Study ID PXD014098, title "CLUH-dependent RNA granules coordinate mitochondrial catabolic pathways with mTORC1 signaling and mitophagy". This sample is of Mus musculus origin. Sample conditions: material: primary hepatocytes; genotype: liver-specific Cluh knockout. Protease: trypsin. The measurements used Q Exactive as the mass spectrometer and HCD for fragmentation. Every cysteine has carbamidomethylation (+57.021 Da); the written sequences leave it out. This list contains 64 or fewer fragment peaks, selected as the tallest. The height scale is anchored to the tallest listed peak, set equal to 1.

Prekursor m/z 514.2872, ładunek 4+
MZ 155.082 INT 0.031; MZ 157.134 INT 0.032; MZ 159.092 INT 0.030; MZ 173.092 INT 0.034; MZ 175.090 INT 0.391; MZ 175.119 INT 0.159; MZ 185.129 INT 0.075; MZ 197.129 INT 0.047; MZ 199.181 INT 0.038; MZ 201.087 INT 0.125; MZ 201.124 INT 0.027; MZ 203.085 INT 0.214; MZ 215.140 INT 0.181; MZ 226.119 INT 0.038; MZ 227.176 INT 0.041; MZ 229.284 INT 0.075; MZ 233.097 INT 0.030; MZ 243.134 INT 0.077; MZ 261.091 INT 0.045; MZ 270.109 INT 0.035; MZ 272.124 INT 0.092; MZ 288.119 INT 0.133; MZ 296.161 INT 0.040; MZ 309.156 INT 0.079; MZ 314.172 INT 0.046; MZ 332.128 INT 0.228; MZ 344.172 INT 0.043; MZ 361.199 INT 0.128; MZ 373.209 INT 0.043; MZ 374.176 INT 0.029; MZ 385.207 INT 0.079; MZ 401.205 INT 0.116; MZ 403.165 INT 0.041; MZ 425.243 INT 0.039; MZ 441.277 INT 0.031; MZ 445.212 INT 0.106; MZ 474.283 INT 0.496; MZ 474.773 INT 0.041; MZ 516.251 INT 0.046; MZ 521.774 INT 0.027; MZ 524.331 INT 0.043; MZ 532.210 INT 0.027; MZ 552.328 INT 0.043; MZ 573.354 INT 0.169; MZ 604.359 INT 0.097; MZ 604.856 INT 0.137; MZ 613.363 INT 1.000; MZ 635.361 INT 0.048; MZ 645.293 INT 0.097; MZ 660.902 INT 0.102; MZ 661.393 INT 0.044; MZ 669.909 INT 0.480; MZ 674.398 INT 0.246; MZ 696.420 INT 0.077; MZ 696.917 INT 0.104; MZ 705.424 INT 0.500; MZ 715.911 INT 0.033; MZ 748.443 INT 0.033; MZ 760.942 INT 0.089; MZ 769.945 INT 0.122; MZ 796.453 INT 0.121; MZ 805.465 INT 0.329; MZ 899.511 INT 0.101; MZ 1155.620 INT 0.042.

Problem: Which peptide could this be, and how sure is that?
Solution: AMEIAEALGRIPQTVLWR (high)

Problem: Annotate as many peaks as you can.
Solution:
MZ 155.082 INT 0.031 none; MZ 157.134 INT 0.032 internal IA-CO; MZ 159.092 INT 0.030 immonium W; MZ 173.092 INT 0.034 internal AE-CO; MZ 175.090 INT 0.391 a2; MZ 175.119 INT 0.159 y1; MZ 185.129 INT 0.075 internal IA; MZ 197.129 INT 0.047 none; MZ 199.181 INT 0.038 none; MZ 201.087 INT 0.125 internal AE; MZ 201.124 INT 0.027 internal TV; MZ 203.085 INT 0.214 b2; MZ 215.140 INT 0.181 internal EI-CO; MZ 226.119 INT 0.038 internal PQ; MZ 227.176 INT 0.041 none; MZ 229.284 INT 0.075 none; MZ 233.097 INT 0.030 internal ME-CO; MZ 243.134 INT 0.077 internal EI; MZ 261.091 INT 0.045 internal ME; MZ 270.109 INT 0.035 none; MZ 272.124 INT 0.092 internal AEA; MZ 288.119 INT 0.133 none; MZ 296.161 INT 0.040 internal EIA-H2O; MZ 309.156 INT 0.079 none; MZ 314.172 INT 0.046 internal EIA; MZ 332.128 INT 0.228 b3; MZ 344.172 INT 0.043 y2-NH3; MZ 361.199 INT 0.128 y2; MZ 373.209 INT 0.043 none; MZ 374.176 INT 0.029 internal MEI; MZ 385.207 INT 0.079 internal IAEA; MZ 401.205 INT 0.116 none; MZ 403.165 INT 0.041 none; MZ 425.243 INT 0.039 none; MZ 441.277 INT 0.031 none; MZ 445.212 INT 0.106 b4; MZ 474.283 INT 0.496 y3; MZ 474.773 INT 0.041 none; MZ 516.251 INT 0.046 b5; MZ 521.774 INT 0.027 b10^2; MZ 524.331 INT 0.043 none; MZ 532.210 INT 0.027 none; MZ 552.328 INT 0.043 none; MZ 573.354 INT 0.169 y4; MZ 604.359 INT 0.097 y10-H2O^2; MZ 604.856 INT 0.137 y10-NH3^2; MZ 613.363 INT 1.000 y10^2; MZ 635.361 INT 0.048 none; MZ 645.293 INT 0.097 b6; MZ 660.902 INT 0.102 y11-H2O^2; MZ 661.393 INT 0.044 y11-NH3^2; MZ 669.909 INT 0.480 y11^2; MZ 674.398 INT 0.246 y5; MZ 696.420 INT 0.077 y12-H2O^2; MZ 696.917 INT 0.104 y12-NH3^2; MZ 705.424 INT 0.500 y12^2; MZ 715.911 INT 0.033 none; MZ 748.443 INT 0.033 none; MZ 760.942 INT 0.089 y13-H2O^2; MZ 769.945 INT 0.122 y13^2; MZ 796.453 INT 0.121 y14-H2O^2; MZ 805.465 INT 0.329 y14^2; MZ 899.511 INT 0.101 y7; MZ 1155.620 INT 0.042 b11.

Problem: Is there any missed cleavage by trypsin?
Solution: 1 found, after R10.

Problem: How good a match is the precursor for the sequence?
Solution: Theory gives m/z 514.2858; the error is then +2.6 ppm.